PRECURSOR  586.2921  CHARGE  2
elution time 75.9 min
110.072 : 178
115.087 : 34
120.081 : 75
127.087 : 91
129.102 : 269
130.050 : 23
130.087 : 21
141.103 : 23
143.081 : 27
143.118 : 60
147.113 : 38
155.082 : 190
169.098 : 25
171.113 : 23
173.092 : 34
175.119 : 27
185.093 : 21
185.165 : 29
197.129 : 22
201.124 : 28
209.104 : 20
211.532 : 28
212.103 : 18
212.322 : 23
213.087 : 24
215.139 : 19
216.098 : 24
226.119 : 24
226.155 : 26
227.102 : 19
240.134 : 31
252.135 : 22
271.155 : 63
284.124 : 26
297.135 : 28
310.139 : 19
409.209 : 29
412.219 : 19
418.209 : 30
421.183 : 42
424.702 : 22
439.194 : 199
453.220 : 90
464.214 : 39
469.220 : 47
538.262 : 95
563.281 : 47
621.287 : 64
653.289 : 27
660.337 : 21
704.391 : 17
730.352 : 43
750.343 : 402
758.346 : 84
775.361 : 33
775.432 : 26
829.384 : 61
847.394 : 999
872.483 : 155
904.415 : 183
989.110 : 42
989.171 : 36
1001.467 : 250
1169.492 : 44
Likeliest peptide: GLPGPPDVPDHA (confidence 99%)
Modifications: none; Calculated monoisotopic mass: 1170.5669 Da; Matched intensity: 65%; Bonds covered: 7 of 11; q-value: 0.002; Species: Homo sapiens; Observed mass: 1170.570 Da; Residues whose order the peaks leave open: G1-L2, P9-A12
Annotation:
847.394 y8
750.343 y7
1001.467 y10
439.194 y4
155.082 int PG
904.415 y9
110.072 imm. H
538.262 y5
127.087 int PG-CO
621.287 int PPDVPD
829.384 y8-H2O
143.118 a2
563.281 int PGPPDV
421.183 y4-H2O
464.214 int PGPPD
409.209 int PPDV
653.289 y6
213.087 int PD
171.113 b2
197.129 int VP
252.135 int PGP
185.093 int PD-CO
209.104 y2-H2O
310.139 int PPD

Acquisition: Sample source (organism): Homo sapiens. The study characterizes the low molecular weight peptidome of human wound fluids (sterile acute drainage fluid after mastectomy, and dressing fluid from non-infected and infected facial skin graft wounds) to find biomarkers and antimicrobial peptides. Conditions of this sample: material: wound fluid; method: Q Exactive HF-X, label free, data-dependent acquisition. No protease digestion was performed before the peptides were measured.